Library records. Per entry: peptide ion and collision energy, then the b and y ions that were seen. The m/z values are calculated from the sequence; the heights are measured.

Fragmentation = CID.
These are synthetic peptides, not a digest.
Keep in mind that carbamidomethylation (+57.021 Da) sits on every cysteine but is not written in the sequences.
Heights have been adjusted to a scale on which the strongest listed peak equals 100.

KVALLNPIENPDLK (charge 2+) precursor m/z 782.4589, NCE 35
228.171,1% <b2+> / 260.197,14% <y2+> / 299.208,4% <b3+> / 368.739,1% <b7++> / 375.224,2% <y3+> / 412.292,17% <b4+> / 425.281,1% <b8++> / 463.253,2% <y8++> / 472.277,17% <y4+> / 520.275,1% <y9++>
525.376,26% <b5+> / 546.824,1% <b10++> / 586.320,26% <y5+> / 595.351,2% <b11++> / 633.359,1% <y11++> / 639.419,18% <b6+> / 652.864,3% <b12++> / 668.877,1% <y12++> / 715.362,8% <y6+> / 718.411,6% <y13++>
736.472,3% <b7+> / 828.446,4% <y7+> / 849.556,7% <b8+> / 925.499,100% <y8+> / 978.598,20% <b9+> / 1039.542,70% <y9+> / 1092.641,22% <b10+> / 1152.626,33% <y10+> / 1189.694,1% <b11+> / 1265.710,8% <y11+>
1304.721,37% <b12+> / 1336.747,19% <y12+> / 1417.805,8% <b13+> / 1435.816,7% <y13+>

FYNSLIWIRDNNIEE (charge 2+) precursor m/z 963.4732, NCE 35
277.103,1% <y2+> / 311.139,1% <b2+> / 390.187,3% <y3+> / 425.182,4% <b3+> / 445.204,2% <y7++> / 504.230,1% <y4+> / 512.214,2% <b4+> / 597.327,5% <b9++> / 618.273,2% <y5+> / 625.298,11% <b5+>
651.328,1% <y10++> / 711.862,2% <b11++> / 733.300,3% <y6+> / 738.382,18% <b6+> / 751.386,5% <y12++> / 768.883,13% <b12++> / 808.407,9% <y13++> / 825.425,43% <b13++> / 889.401,90% <y7+> / 924.461,12% <b7+>
1002.485,35% <y8+> / 1037.546,15% <b8+> / 1188.564,100% <y9+> / 1193.647,14% <b9+> / 1301.648,44% <y10+> / 1308.674,5% <b10+> / 1414.733,4% <y11+> / 1422.716,7% <b11+> / 1501.765,4% <y12+> / 1536.759,9% <b12+>
1615.807,2% <y13+> / 1649.844,17% <b13+> / 1778.871,1% <y14+> / 1778.886,1% <b14+>

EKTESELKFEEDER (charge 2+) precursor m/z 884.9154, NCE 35
258.145,2% <b2+> / 304.162,89% <y2+> / 359.193,4% <b3+> / 409.201,1% <b7++> / 419.188,12% <y3+> / 473.248,2% <b8++> / 476.722,3% <y7++> / 488.235,10% <b4+> / 533.264,1% <y8++> / 548.231,17% <y4+>
575.267,1% <b5+> / 611.304,5% <b10++> / 641.302,10% <y10++> / 677.274,33% <y5+> / 704.310,5% <b6+> / 705.823,7% <y11++> / 733.338,1% <b12++> / 756.347,60% <y12++> / 817.394,16% <b7+> / 824.342,100% <y6+>
945.489,25% <b8+> / 952.437,59% <y7+> / 1065.521,42% <y8+> / 1092.557,14% <b9+> / 1194.564,12% <y9+> / 1221.600,12% <b10+> / 1281.596,38% <y10+> / 1350.642,10% <b11+> / 1410.638,11% <y11+> / 1465.669,82% <b12+>
1511.686,13% <y12+> / 1594.712,10% <b13+> / 1639.781,1% <y13+>

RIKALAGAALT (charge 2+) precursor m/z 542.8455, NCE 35
233.150,4% <y2+> / 270.192,4% <b2+> / 304.187,1% <y3+> / 327.227,1% <b6++> / 375.224,1% <y4+> / 391.256,11% <b8++> / 398.287,8% <b3+> / 408.253,1% <y9++> / 426.774,51% <b9++> / 432.245,7% <y5+>
464.795,1% <y10++> / 469.325,69% <b4+> / 483.316,100% <b10++> / 503.282,3% <y6+> / 582.409,14% <b5+> / 616.366,1% <y7+> / 653.446,11% <b6+> / 687.404,1% <y8+> / 710.467,4% <b7+> / 781.504,11% <b8+>
815.499,1% <y9+> / 852.541,17% <b9+> / 928.583,1% <y10+> / 965.625,3% <b10+>

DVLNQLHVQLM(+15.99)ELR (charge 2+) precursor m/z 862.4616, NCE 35
288.203,13% <y2+> / 328.187,4% <b3+> / 410.719,1% <b7++> / 417.246,9% <y3+> / 442.230,4% <b4+> / 452.750,1% <y7++> / 460.253,1% <b8++> / 521.279,5% <y8++> / 524.283,1% <b9++> / 564.281,14% <y4+>
570.288,12% <b5+> / 577.821,3% <y9++> / 641.850,4% <y10++> / 654.342,1% <b11++> / 677.365,20% <y5+> / 683.372,17% <b6+> / 698.872,38% <y11++> / 755.414,35% <y12++> / 775.406,5% <b13++> / 804.948,42% <y13++>
805.424,100% <y6+> / 820.431,49% <b7+> / 904.492,53% <y7+> / 919.500,51% <b8+> / 1041.551,99% <y8+> / 1047.558,22% <b9+> / 1154.635,33% <y9+> / 1160.642,17% <b10+> / 1282.694,9% <y10+> / 1307.678,6% <b11+>
1396.737,6% <y11+> / 1436.720,12% <b12+> / 1509.821,1% <y12+> / 1549.804,6% <b13+>

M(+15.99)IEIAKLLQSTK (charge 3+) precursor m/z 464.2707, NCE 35
147.113,1% <y1+> / 232.129,1% <y4++> / 248.160,1% <y2+> / 261.127,16% <b2+> / 288.671,2% <y5++> / 335.193,5% <y3+> / 345.213,8% <y6++> / 351.696,2% <b6++> / 390.169,8% <b3+> / 408.238,4% <b7++>
409.261,9% <y7++> / 444.779,41% <y8++> / 464.780,1% <b8++> / 501.321,26% <y9++> / 503.253,4% <b4+> / 528.810,1% <b9++> / 565.843,100% <y10++> / 572.326,1% <b10++> / 574.291,5% <b5+> / 576.335,12% <y5+>
622.385,16% <y11++> / 622.850,14% <b11++> / 689.419,9% <y6+> / 702.385,3% <b6+> / 815.470,3% <b7+> / 817.514,1% <y7+> / 888.551,1% <y8+> / 928.554,1% <b8+> / 1056.612,1% <b9+>